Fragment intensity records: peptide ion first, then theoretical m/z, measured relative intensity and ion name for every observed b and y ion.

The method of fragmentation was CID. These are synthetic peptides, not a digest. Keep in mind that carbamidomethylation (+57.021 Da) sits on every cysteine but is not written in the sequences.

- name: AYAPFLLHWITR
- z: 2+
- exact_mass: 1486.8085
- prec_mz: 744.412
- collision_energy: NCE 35
[235.108, 0.037] [b2] [276.167, 0.025] [y2] [306.145, 0.026] [b3] [389.251, 0.042] [y3] [403.198, 0.005] [b4] [413.240, 0.002] [y6^2+] [457.250, 0.001] [b8^2+] [469.782, 0.019] [y7^2+]
[543.316, 0.035] [y8^2+] [550.266, 0.021] [b5] [550.290, 0.021] [b9^2+] [575.330, 0.198] [y4] [591.843, 1.000] [y9^2+] [627.361, 0.568] [y10^2+] [663.350, 0.073] [b6] [708.893, 0.052] [y11^2+]
[712.389, 0.354] [y5] [776.434, 0.056] [b7] [825.473, 0.258] [y6] [913.493, 0.125] [b8] [938.557, 0.112] [y7] [1085.625, 0.053] [y8] [1099.572, 0.041] [b9] [1182.678, 0.312] [y9]
[1212.656, 0.043] [b10] [1253.715, 0.036] [y10] [1313.704, 0.022] [b11]

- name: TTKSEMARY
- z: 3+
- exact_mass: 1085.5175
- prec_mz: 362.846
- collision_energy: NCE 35
[166.102, 0.001] [b3^2+] [182.081, 0.048] [y1] [203.103, 0.151] [b2] [205.113, 0.024] [y3^2+] [209.618, 0.006] [b4^2+] [270.634, 0.185] [y4^2+] [274.140, 0.088] [b5^2+] [338.182, 0.114] [y2]
[339.660, 0.146] [b6^2+] [375.179, 0.009] [b7^2+] [378.671, 0.007] [y6^2+] [409.219, 0.787] [y3] [418.230, 0.015] [b4] [442.718, 0.898] [y7^2+] [453.229, 0.103] [b8^2+] [493.242, 1.000] [y8^2+]
[540.260, 0.215] [y4] [547.272, 0.170] [b5] [669.302, 0.010] [y5] [678.313, 0.020] [b6] [756.334, 0.061] [y6]

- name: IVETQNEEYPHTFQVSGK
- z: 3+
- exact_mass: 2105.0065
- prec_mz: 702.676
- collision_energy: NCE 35
[195.621, 0.001] [y4^2+] [204.134, 0.002] [y2] [213.160, 0.043] [b2] [291.166, 0.004] [y3] [333.184, 0.002] [y6^2+] [342.202, 0.023] [b3] [390.235, 0.006] [y4] [443.250, 0.027] [b4]
[452.238, 0.032] [y8^2+] [500.764, 0.031] [y9^2+] [518.293, 0.007] [y5] [571.309, 0.021] [b5] [582.296, 0.081] [y10^2+] [646.817, 0.053] [y11^2+] [665.362, 0.060] [y6] [670.810, 0.022] [b11^2+]
[685.352, 0.133] [b6] [711.338, 0.020] [y12^2+] [766.409, 0.006] [y7] [768.360, 0.158] [y13^2+] [814.394, 0.012] [b7] [832.389, 0.078] [y14^2+] [882.913, 0.324] [y15^2+] [903.468, 0.006] [y8]
[908.431, 0.009] [b15^2+] [943.437, 0.026] [b8] [947.434, 1.000] [y16^2+] [951.947, 0.001] [b16^2+] [980.458, 0.003] [b17^2+] [996.969, 0.058] [y17^2+] [1000.521, 0.024] [y9] [1106.500, 0.009] [b9]
[1163.584, 0.010] [y10] [1203.553, 0.001] [b10] [1292.627, 0.002] [y11] [1340.612, 0.001] [b11] [1421.670, 0.001] [y12] [1535.713, 0.001] [y13]

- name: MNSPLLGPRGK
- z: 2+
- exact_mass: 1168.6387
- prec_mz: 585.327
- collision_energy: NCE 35
[204.134, 0.015] [y2] [246.091, 0.218] [b2] [314.200, 0.017] [y6^2+] [333.123, 0.180] [b3] [360.235, 0.017] [y3] [370.742, 0.018] [y7^2+] [419.269, 0.250] [y8^2+] [430.175, 0.025] [b4]
[457.288, 0.173] [y4] [462.785, 0.514] [y9^2+] [483.763, 0.035] [b9^2+] [512.274, 0.042] [b10^2+] [514.310, 1.000] [y5] [519.806, 0.204] [y10^2+] [627.394, 0.393] [y6] [656.344, 0.113] [b6]
[713.365, 0.066] [b7] [740.478, 0.091] [y7] [810.418, 0.011] [b8] [837.531, 0.839] [y8] [924.562, 0.241] [y9] [966.519, 0.041] [b9] [1023.540, 0.047] [b10] [1038.605, 0.076] [y10]

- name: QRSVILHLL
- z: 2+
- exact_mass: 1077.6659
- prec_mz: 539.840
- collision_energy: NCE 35
[236.137, 0.001] [b4^2+] [245.186, 0.041] [y2] [248.168, 0.001] [y4^2+] [285.167, 0.009] [b2] [349.221, 0.004] [b6^2+] [354.244, 0.001] [y6^2+] [372.199, 0.002] [b3] [382.245, 0.112] [y3]
[417.751, 0.904] [b7^2+] [471.267, 0.020] [b4] [474.293, 1.000] [b8^2+] [475.811, 0.030] [y8^2+] [495.329, 0.060] [y4] [584.352, 0.063] [b5] [608.413, 0.013] [y5] [697.436, 0.212] [b6]
[707.481, 0.001] [y6] [794.513, 0.009] [y7] [834.494, 0.089] [b7] [947.578, 0.013] [b8] [950.615, 0.001] [y8]

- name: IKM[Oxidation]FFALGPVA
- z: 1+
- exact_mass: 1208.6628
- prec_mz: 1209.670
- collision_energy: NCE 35
[343.198, 0.007] [y4] [456.282, 0.018] [y5] [527.319, 0.019] [y6] [536.290, 0.022] [b4] [674.387, 0.025] [y7] [683.359, 0.131] [b5] [754.396, 0.324] [b6] [821.456, 0.043] [y8]
[867.480, 1.000] [b7] [924.501, 0.804] [b8] [968.491, 0.025] [y9] [1021.554, 0.059] [b9] [1096.586, 0.011] [y10] [1120.622, 0.743] [b10]

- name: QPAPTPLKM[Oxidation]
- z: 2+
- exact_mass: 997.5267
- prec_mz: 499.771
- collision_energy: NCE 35
[166.053, 0.452] [y1] [226.119, 0.061] [b2] [294.148, 0.908] [y2] [297.156, 0.068] [b3] [303.170, 0.028] [y5^2+] [351.696, 0.876] [y6^2+] [387.215, 0.657] [y7^2+] [394.208, 0.020] [b4]
[407.232, 0.156] [y3] [417.248, 0.068] [b8^2+] [435.741, 0.055] [y8^2+] [495.256, 0.001] [b5] [504.285, 1.000] [y4] [592.309, 0.009] [b6] [605.333, 0.118] [y5] [702.385, 0.348] [y6]
[705.393, 0.045] [b7] [773.423, 0.124] [y7] [833.488, 0.161] [b8] [870.475, 0.007] [y8]

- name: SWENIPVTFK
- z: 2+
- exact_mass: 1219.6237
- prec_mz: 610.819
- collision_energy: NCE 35
[274.119, 0.244] [b2] [294.181, 0.042] [y2] [296.179, 0.005] [y5^2+] [395.229, 0.121] [y3] [403.161, 0.099] [b3] [474.263, 0.012] [y8^2+] [494.297, 0.024] [y4] [517.204, 0.082] [b4]
[567.303, 0.074] [y9^2+] [591.350, 1.000] [y5] [630.288, 0.364] [b5] [704.434, 0.140] [y6] [727.341, 0.013] [b6] [818.477, 0.372] [y7] [826.409, 0.073] [b7] [927.457, 0.041] [b8]
[947.520, 0.483] [y8] [1074.526, 0.052] [b9] [1133.599, 0.001] [y9]

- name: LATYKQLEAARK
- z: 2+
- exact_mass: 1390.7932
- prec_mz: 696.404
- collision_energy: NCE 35
[286.176, 0.052] [b3] [303.214, 0.033] [y2] [353.200, 0.012] [b6^2+] [374.251, 0.027] [y3] [408.240, 0.035] [y7^2+] [409.742, 0.019] [b7^2+] [445.288, 0.170] [y4] [449.239, 0.039] [b4]
[472.288, 0.076] [y8^2+] [474.263, 0.010] [b8^2+] [509.782, 0.018] [b9^2+] [545.301, 0.032] [b10^2+] [553.819, 0.122] [y9^2+] [574.331, 0.126] [y5] [577.334, 0.033] [b5] [604.343, 0.299] [y10^2+]
[623.351, 0.321] [b11^2+] [639.862, 0.146] [y11^2+] [687.415, 1.000] [y6] [705.393, 0.064] [b6] [815.473, 0.382] [y7] [818.477, 0.076] [b7] [943.568, 0.177] [y8] [947.520, 0.081] [b8]
[1018.557, 0.021] [b9] [1089.594, 0.026] [b10] [1106.632, 0.052] [y9] [1207.679, 0.023] [y10] [1245.695, 0.035] [b11]

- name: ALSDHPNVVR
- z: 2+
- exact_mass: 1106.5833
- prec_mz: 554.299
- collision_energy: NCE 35
[175.119, 0.036] [y1] [185.128, 0.026] [b2] [272.160, 0.009] [b3] [274.187, 0.030] [y2] [292.679, 0.017] [y5^2+] [311.153, 0.004] [b6^2+] [361.209, 0.261] [y6^2+] [368.175, 0.002] [b7^2+]
[373.256, 0.017] [y3] [387.187, 0.018] [b4] [417.709, 0.004] [b8^2+] [418.722, 0.067] [y7^2+] [462.238, 0.493] [y8^2+] [467.243, 0.004] [b9^2+] [487.299, 0.042] [y4] [518.780, 0.127] [y9^2+]
[524.246, 0.299] [b5] [584.352, 1.000] [y5] [621.299, 0.010] [b6] [721.410, 0.223] [y6] [735.342, 0.012] [b7] [834.410, 0.044] [b8] [836.437, 0.053] [y7] [923.469, 0.167] [y8]
[933.479, 0.091] [b9] [1036.553, 0.002] [y9]

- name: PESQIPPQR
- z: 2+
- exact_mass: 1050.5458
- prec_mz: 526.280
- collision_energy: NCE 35
[175.119, 0.014] [y1] [227.103, 0.093] [b2] [249.145, 0.003] [y4^2+] [303.178, 0.004] [y2] [305.687, 0.002] [y5^2+] [314.135, 0.056] [b3] [400.230, 0.040] [y3] [413.233, 0.012] [y7^2+]
[442.193, 0.123] [b4] [477.754, 0.010] [y8^2+] [497.283, 1.000] [y4] [555.277, 0.408] [b5] [610.367, 0.131] [y5] [652.330, 0.025] [b6] [738.426, 0.033] [y6] [749.383, 0.003] [b7]
[825.458, 0.235] [y7] [877.441, 0.023] [b8] [954.500, 0.017] [y8]

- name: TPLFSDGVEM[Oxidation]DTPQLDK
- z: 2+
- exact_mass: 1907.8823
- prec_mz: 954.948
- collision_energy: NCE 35
[312.192, 0.100] [b3] [375.224, 0.129] [y3] [459.260, 0.164] [b4] [482.226, 0.011] [y8^2+] [503.282, 0.036] [y4] [546.292, 0.077] [b5] [546.747, 0.077] [y9^2+] [596.282, 0.005] [y10^2+]
[600.335, 1.000] [y5] [624.792, 0.006] [y11^2+] [661.319, 0.372] [b6] [682.306, 0.057] [y12^2+] [701.383, 0.620] [y6] [718.341, 0.069] [b7] [725.822, 0.063] [y13^2+] [799.356, 0.359] [y14^2+]
[816.410, 0.235] [y7] [817.409, 0.323] [b8] [855.898, 0.055] [y15^2+] [904.425, 0.115] [y16^2+] [946.452, 0.054] [b9] [963.445, 0.163] [y8] [1092.488, 0.663] [y9] [1093.487, 0.428] [b10]
[1191.556, 0.159] [y10] [1208.514, 0.348] [b11] [1248.578, 0.706] [y11] [1309.562, 0.400] [b12] [1363.605, 0.317] [y12] [1406.614, 0.013] [b13] [1450.637, 0.625] [y13] [1534.673, 0.111] [b14]
[1597.705, 0.233] [y14] [1647.757, 0.085] [b15] [1710.789, 0.061] [y15] [1762.784, 0.122] [b16]

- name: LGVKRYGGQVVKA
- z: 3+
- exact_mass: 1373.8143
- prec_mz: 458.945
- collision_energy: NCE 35
[159.113, 0.005] [y3^2+] [171.113, 0.038] [b2] [218.150, 0.114] [y2] [270.181, 0.025] [b3] [277.692, 0.013] [b5^2+] [301.187, 0.007] [y6^2+] [317.218, 0.037] [y3] [359.224, 0.025] [b6^2+]
[398.276, 0.039] [b4] [411.229, 0.038] [y8^2+] [416.245, 0.080] [b8^2+] [416.287, 0.080] [y4] [480.275, 0.097] [b9^2+] [489.280, 0.067] [y9^2+] [529.809, 0.939] [b10^2+] [544.345, 0.048] [y5]
[553.327, 0.229] [y10^2+] [554.377, 0.036] [b5] [579.343, 1.000] [b11^2+] [601.367, 0.022] [y6] [602.862, 0.195] [y11^2+] [631.372, 0.318] [y12^2+] [643.391, 0.385] [b12^2+] [658.388, 0.019] [y7]
[717.441, 0.023] [b6] [774.462, 0.016] [b7] [821.452, 0.010] [y8] [831.484, 0.008] [b8] [959.542, 0.019] [b9] [1058.611, 0.017] [b10] [1157.679, 0.006] [b11]